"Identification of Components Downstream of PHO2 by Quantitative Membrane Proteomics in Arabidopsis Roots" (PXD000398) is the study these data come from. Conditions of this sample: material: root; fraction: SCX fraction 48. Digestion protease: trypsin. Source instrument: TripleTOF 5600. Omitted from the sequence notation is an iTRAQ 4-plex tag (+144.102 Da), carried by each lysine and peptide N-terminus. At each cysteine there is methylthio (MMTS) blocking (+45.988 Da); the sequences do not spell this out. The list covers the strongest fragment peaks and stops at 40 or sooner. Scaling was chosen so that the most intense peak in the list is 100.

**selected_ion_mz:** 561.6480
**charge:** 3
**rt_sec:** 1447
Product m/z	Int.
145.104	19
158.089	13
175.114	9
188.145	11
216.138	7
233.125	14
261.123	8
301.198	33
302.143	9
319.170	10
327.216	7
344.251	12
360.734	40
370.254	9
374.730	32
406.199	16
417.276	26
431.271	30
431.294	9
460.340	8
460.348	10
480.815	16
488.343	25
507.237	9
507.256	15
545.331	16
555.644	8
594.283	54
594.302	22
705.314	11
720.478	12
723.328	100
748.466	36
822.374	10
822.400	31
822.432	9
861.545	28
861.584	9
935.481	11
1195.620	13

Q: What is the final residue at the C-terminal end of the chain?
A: Arginine, R.

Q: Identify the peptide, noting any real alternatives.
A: AKPYLVESTSGSR (high)

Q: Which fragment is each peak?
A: 723.328 y7 | 594.283 y6 | 748.466 b4 | 374.730 b4++ | 822.400 y8 | 431.271 b5++ | 861.545 b5 | 488.343 b2 | 545.331 b7++ | 480.815 b6++ | 406.199 y4 | 507.256 y5 | 935.481 y9 | 705.314 y7-H2O | 460.348 a2 | 319.170 y3 | 302.143 y3-NH3 | 261.123 internal PY | 555.644 parent-H2O+++

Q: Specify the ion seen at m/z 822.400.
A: Assignment for m/z 822.400: y8, i.e. the last 8 residues (VESTSGSR), charge 1+.